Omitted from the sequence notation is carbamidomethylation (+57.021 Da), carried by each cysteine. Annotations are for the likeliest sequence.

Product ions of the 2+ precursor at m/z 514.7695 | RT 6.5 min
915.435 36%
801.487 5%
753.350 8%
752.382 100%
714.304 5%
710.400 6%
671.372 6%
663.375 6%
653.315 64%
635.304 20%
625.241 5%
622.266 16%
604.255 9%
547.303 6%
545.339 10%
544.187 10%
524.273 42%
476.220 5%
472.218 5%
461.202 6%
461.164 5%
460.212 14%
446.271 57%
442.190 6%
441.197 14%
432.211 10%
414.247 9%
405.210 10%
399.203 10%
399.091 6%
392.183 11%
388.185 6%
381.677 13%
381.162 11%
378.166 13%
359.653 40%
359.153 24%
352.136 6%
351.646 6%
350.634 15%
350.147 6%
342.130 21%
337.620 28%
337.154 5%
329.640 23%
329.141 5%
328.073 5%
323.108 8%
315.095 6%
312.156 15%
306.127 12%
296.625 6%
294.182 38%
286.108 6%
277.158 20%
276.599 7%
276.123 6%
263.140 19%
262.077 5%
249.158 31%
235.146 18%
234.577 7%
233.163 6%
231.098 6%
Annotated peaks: y2 +FK 294.182, y4 +TE 524.273, y5 +E 653.315, y6 +V 752.382, b2 +IY 277.158, y3-H2O 405.210, y5-H2O 635.304, a2 249.158, TEF internal 378.166, YVE internal 392.183
Peptide matches:
#1 IYVETEFK: firm, 99%
Chemical formula: C49H73N9O15 | Monoisotopic mass: 1027.5226 Da | Precursor mass error: +1.8 ppm | Share of listed intensity explained: 36% | Cleavages seen: 4 of 7 | Protein's organism: Acetivibrio thermocellus

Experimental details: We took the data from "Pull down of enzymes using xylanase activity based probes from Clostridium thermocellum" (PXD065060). Material from Acetivibrio thermocellus DSM 2360 was analysed. Conditions of this sample: strain: DSM 2360; material: secretome; medium: MTC medium with cellobiose. Digest: trypsin. The instrument in this experiment was timsTOF HT.